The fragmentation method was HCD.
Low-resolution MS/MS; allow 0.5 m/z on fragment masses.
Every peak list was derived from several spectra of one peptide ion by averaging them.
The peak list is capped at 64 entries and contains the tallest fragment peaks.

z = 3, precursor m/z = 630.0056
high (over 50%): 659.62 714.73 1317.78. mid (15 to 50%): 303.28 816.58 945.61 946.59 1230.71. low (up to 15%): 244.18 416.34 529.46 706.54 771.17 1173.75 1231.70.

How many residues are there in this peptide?
Residues: 17.

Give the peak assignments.
714.73 y13-H2O²⁺
659.62 y12²⁺
1317.78 y12
945.61 y8
816.58 y7
1230.71 y11
946.59 y8 M+1
303.28 y2
416.34 y3
1231.70 y11 M+1
529.46 y4
1173.75 y10
771.17 y14-H2O²⁺

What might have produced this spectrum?
  LSEIQSGVEEAESLIRK	very high, 99%

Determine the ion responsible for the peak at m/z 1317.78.
The signal at m/z 1317.78 is annotated y12: the last 12 residues (SGVEEAESLIRK), charge 1+.